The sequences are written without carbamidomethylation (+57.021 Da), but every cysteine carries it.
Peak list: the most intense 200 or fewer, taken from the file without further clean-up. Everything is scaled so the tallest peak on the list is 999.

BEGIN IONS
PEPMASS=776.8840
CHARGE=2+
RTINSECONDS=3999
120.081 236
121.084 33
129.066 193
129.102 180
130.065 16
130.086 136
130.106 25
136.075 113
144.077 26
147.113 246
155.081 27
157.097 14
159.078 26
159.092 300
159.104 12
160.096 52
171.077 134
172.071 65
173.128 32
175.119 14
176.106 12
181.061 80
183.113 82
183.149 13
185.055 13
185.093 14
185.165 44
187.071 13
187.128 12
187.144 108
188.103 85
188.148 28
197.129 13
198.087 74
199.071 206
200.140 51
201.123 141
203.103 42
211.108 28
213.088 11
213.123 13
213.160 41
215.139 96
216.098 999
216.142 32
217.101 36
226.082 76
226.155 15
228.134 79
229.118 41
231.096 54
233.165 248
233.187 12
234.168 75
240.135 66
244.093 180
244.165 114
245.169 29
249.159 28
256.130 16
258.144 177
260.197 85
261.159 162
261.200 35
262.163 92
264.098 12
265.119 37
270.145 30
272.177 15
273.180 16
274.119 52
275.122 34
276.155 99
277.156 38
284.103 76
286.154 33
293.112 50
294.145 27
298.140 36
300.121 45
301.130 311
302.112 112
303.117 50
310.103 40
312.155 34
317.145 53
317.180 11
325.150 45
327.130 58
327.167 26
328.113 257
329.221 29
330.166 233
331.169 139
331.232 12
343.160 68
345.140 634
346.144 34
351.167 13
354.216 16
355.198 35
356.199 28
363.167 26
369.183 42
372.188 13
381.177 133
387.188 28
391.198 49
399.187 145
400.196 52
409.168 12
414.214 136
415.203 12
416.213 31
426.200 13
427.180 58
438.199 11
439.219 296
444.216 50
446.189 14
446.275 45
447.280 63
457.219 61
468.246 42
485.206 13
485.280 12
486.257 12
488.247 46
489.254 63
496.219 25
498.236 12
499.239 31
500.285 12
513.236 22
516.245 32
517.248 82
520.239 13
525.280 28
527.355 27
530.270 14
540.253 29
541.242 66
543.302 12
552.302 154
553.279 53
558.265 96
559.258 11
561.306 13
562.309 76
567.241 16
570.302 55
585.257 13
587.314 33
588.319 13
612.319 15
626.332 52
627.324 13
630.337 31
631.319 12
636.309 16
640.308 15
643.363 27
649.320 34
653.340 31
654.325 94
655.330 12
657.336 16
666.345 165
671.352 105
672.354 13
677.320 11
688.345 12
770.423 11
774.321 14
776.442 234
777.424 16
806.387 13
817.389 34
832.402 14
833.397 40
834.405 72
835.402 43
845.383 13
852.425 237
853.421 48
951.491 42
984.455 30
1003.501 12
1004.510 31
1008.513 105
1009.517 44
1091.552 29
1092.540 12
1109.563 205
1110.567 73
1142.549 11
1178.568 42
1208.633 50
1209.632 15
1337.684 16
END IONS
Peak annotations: {"147.113": "y1 +K", "276.155": "y2 +E", "439.219": "y3 +Y", "552.302": "y4 +I", "666.345": "y5 +N", "852.425": "y6 +W", "951.491": "y7 +V", "1008.513": "y8 +G", "1109.563": "y9 +T", "1208.633": "y10 +V", "1337.684": "y11 +E", "216.098": "b2 +TN", "345.140": "b3 +E", "129.102": "y1-H2O", "130.086": "y1-NH3", "258.144": "y2-H2O", "649.320": "y5-NH3", "1091.552": "y9-H2O", "1092.540": "y9-NH3", "198.087": "b2-H2O", "199.071": "b2-NH3", "327.130": "b3-H2O", "328.113": "b3-NH3", "426.200": "b4-H2O", "427.180": "b4-NH3", "585.257": "b6-NH3", "188.103": "a2", "317.145": "a3", "157.097": "internal-GV", "159.078": "internal-TG", "173.128": "internal-VT-CO", "183.113": "internal-VT-H2O", "200.140": "internal-NI-CO", "201.123": "internal-VT", "211.108": "internal-EV-H2O", "226.082": "internal-NE-H2O", "228.134": "internal-NI", "229.118": "internal-EV", "244.093": "internal-NE", "249.159": "internal-IY-CO", "265.119": "internal-YE-CO", "277.156": "internal-IY", "286.154": "internal-VW", "293.112": "internal-YE", "301.130": "internal-WN", "312.155": "internal-EVT-H2O", "325.150": "internal-NEV-H2O", "330.166": "internal-EVT", "343.160": "internal-NEV", "387.188": "internal-EVTG", "391.198": "internal-NIY", "400.196": "internal-VWN", "414.214": "internal-WNI", "457.219": "internal-GVWN", "520.239": "internal-NIYE", "136.075": "Imm-Y", "159.092": "Imm-W", "130.106": "y1-H2O M+1", "160.096": "Imm-W M+1", "217.101": "b2 M+1", "346.144": "b3 M+1", "853.421": "y6 M+1", "1009.517": "y8 M+1", "1110.567": "y9 M+1", "1209.632": "y10 M+1"}
Peptide: TNEVTGVWNIYEK (0.99)
Modified residues: none | Molecular formula: C70H105N17O23 | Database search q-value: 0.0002 | Source protein: DUF2147 domain-containing protein (TDE_1857, Q73LK5) | Residues: 35-47 | Species: Treponema denticola | Observed mass: 1551.753 Da

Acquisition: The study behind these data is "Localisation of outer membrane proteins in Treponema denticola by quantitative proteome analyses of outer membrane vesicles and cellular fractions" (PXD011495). The sample comes from Treponema denticola ATCC 35405. Protein digestion was performed with trypsin. Spectra from Q Exactive.